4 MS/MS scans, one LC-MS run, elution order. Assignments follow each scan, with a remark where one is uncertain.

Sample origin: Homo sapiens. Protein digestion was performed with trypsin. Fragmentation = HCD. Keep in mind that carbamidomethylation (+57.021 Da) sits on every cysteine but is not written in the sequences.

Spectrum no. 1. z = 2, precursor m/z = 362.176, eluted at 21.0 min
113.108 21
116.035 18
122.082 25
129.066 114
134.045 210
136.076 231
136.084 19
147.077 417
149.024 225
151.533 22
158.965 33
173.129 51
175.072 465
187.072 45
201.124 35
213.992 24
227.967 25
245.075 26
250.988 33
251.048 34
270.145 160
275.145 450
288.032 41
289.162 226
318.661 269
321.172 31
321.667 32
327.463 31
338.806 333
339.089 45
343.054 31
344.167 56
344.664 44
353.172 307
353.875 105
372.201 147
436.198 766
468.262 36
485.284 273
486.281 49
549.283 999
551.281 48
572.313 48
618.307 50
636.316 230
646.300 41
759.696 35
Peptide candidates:
1. SSLM[Oxidation]NR	0.90
Calculated monoisotopic mass: 722.3381 Da
Explained intensity: 70%
Residues whose order the peaks leave open: N5-R6
Assignments:
* 147.077 = a2
* 173.129 = SL-CO internal
* 175.072 = b2
* 201.124 = SL internal
* 270.145 = b3-H2O
* 275.145 = y4++
* 289.162 = y2
* 318.661 = y5++
* 353.172 = p-H2O++
* 372.201 = y3-CH4SO
* 436.198 = y3
* 485.284 = y4-CH4SO
* 549.283 = y4
* 572.313 = y5-CH4SO
* 618.307 = y5-H2O
* 636.316 = y5

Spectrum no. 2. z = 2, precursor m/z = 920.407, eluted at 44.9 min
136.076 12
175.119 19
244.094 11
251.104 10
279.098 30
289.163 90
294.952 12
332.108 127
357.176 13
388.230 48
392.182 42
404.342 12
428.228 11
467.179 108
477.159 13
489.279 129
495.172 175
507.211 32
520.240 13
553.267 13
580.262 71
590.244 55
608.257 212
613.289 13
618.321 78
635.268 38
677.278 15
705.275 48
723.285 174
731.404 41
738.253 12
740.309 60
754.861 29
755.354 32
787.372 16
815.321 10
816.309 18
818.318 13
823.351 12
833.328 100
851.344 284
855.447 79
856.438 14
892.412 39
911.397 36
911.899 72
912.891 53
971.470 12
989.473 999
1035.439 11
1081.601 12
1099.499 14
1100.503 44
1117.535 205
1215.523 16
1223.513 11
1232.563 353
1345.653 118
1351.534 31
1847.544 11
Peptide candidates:
1. TDDYLDQ[Deamidated]PCLETVNR	0.95
Calculated monoisotopic mass: 1838.7993 Da
Explained intensity: 55%
Residues whose order the peaks leave open: T1-D3, Q7-C9
Assignments:
* 136.076 = immonium Y
* 175.119 = y1
* 251.104 = DY-CO internal
* 279.098 = DY internal
* 289.163 = y2
* 332.108 = b3
* 388.230 = y3
* 392.182 = DYL internal
* 467.179 = a4
* 477.159 = b4-H2O
* 489.279 = y4
* 495.172 = b4
* 507.211 = DDYL internal
* 580.262 = a5
* 590.244 = b5-H2O
* 608.257 = b5
* 618.321 = y5
* 705.275 = b6-H2O
* 723.285 = b6
* 731.404 = y6
* 754.861 = y12++
* 911.397 = p-H2O++
* 911.899 = p-NH3++
* 971.470 = y8-NH3
* 1100.503 = y9-NH3
* 1117.535 = y9
* 1215.523 = y10-NH3
* 1232.563 = y10
* 1345.653 = y11
* 1351.534 = b11

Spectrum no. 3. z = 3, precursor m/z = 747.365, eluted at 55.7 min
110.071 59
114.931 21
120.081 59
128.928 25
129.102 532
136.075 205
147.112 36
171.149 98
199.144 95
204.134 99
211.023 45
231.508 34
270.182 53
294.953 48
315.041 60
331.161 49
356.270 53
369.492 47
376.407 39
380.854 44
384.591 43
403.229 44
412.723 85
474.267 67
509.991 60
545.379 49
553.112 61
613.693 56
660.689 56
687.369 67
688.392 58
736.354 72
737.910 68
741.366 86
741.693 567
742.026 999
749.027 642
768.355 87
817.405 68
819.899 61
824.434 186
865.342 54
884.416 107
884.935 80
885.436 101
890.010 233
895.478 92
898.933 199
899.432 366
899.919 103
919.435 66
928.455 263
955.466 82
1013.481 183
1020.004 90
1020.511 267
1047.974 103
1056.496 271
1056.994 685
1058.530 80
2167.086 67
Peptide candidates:
1. KSDIYVCMISFAHN[Deamidated]VAAQGK	0.85
2. KSDIYVCMISFAHNVAAQGK with an M+1 precursor	0.05
The extra dalton could be deamidation or an isotope peak.
Calculated monoisotopic mass: 2239.0766 Da
Explained intensity: 47%
Residues whose order the peaks leave open: S2-D3, V6-V15, A17-Q18
Assignments under the best match:
* 110.071 = immonium H
* 120.081 = immonium F
* 129.102 = y1-H2O
* 136.075 = immonium Y
* 147.112 = y1
* 204.134 = y2
* 331.161 = b3
* 403.229 = y4
* 474.267 = y5
* 741.366 = p-H2O+++
* 741.693 = p-NH3+++
* 742.026 = p-NH3+++ iso1
* 768.355 = b13-NH3++
* 817.405 = y15++
* 898.933 = y16++
* 899.432 = y16++ iso1
* 919.435 = b16++
* 955.466 = y17++
* 1047.974 = y19-NH3++
* 1056.496 = y19++

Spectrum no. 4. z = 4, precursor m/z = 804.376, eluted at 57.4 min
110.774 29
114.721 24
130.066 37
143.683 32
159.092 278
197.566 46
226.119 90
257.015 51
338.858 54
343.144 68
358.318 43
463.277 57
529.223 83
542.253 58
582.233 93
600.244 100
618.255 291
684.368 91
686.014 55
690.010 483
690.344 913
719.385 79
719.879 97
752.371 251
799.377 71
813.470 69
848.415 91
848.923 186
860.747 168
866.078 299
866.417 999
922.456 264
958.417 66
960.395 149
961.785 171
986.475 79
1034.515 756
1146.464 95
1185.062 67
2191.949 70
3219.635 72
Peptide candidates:
1. STSGPGMPMNWPQFEEWNPDLPHTTTKK with an M+1 precursor	0.60
Assignments:
* 159.092 = immonium W
* 343.144 = PMN internal
* 463.277 = y8++
* 529.223 = PMNW internal
* 600.244 = b7-H2O
* 618.255 = b7
* 690.010 = y17+++
* 690.344 = y17+++ iso1
* 719.385 = y12++
* 848.415 = y14++
* 848.923 = y14++ iso1
* 866.078 = y21+++
* 866.417 = y21+++ iso1
* 960.395 = b10
* 1034.515 = y17++
* 1146.464 = b11